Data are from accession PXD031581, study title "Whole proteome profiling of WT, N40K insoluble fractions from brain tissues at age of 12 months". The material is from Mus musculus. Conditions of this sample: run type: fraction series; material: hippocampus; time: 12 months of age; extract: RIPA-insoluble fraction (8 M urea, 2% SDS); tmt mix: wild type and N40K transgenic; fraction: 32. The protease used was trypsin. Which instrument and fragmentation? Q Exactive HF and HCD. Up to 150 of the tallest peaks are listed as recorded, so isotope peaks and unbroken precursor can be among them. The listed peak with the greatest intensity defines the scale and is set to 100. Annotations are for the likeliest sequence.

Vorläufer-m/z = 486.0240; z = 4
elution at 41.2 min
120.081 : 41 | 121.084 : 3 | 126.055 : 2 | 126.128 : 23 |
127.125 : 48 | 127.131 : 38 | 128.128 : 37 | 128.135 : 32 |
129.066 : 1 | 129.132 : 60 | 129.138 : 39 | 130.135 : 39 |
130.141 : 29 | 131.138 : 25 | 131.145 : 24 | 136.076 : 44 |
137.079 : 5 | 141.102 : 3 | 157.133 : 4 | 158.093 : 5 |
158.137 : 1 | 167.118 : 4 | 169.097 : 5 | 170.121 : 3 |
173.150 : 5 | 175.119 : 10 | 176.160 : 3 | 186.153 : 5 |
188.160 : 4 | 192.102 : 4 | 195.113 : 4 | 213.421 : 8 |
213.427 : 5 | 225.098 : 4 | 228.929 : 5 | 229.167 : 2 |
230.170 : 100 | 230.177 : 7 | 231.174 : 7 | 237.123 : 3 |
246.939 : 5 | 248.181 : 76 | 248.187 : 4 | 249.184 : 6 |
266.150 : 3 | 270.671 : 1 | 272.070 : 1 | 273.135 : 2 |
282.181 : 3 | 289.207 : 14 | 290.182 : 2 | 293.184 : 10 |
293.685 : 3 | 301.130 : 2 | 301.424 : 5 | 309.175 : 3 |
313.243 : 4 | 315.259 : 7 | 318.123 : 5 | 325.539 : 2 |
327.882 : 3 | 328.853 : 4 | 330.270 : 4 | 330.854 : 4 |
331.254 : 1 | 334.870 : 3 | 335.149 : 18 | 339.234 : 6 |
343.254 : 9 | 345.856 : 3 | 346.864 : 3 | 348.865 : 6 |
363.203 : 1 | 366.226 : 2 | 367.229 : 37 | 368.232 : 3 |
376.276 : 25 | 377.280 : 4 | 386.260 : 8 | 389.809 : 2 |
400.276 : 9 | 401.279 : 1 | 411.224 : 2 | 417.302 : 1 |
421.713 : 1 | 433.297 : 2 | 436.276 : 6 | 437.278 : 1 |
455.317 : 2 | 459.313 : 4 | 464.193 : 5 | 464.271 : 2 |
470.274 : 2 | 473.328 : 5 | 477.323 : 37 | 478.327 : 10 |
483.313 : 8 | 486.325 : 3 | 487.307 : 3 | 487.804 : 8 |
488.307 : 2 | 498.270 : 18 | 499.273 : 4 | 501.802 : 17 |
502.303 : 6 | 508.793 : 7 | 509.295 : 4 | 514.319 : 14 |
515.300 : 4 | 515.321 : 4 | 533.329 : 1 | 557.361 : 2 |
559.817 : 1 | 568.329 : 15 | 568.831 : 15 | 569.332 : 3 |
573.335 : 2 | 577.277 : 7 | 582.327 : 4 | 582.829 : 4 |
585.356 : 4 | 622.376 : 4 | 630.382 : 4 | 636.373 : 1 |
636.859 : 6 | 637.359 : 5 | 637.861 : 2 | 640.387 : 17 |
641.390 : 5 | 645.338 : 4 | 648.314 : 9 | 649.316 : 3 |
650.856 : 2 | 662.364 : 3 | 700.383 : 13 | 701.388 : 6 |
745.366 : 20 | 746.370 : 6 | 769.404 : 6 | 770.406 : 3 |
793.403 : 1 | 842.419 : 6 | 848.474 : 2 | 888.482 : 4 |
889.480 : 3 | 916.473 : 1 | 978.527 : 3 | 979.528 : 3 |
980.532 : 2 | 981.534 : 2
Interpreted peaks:
imm(F): 120.081
imm(F)+i: 121.084
reporter ion: 126.128
reporter ion: 127.125
reporter ion: 127.131
reporter ion: 128.128
reporter ion: 128.135
reporter ion: 129.132
reporter ion: 129.138
reporter ion: 130.135
reporter ion: 130.141
reporter ion: 131.138
reporter ion: 131.145
y1-17: 158.093
y1: 175.119
whole tag: 230.170
whole tag+i: 231.174
internal PPA: 266.150
internal PAL: 282.181
y2-17: 318.123
b4^3: 334.870
y2: 335.149
a1: 339.234
internal PPPA: 363.203
b1: 367.229
b1+i: 368.232
internal PALE: 411.224
y7^2: 421.713
y3: 464.193
a2: 470.274
b2: 498.270
b2+i: 499.273
b4^2: 501.802
b4^2+i: 502.303
y4: 577.277
internal MFK[TMT6plex]: 636.373
b3: 645.338
y5: 648.314
y5+i: 649.316
y6: 745.366
y6+i: 746.370
y7: 842.419
Candidate: [TMT6plex]-HMFK[TMT6plex]PPPALEC[Carbamidomethyl]R (99%)
Precursor error: +7.1 ppm
Bond coverage: 11 of 11
Precursor neutral mass: 1940.067 Da
Order taken from the database: none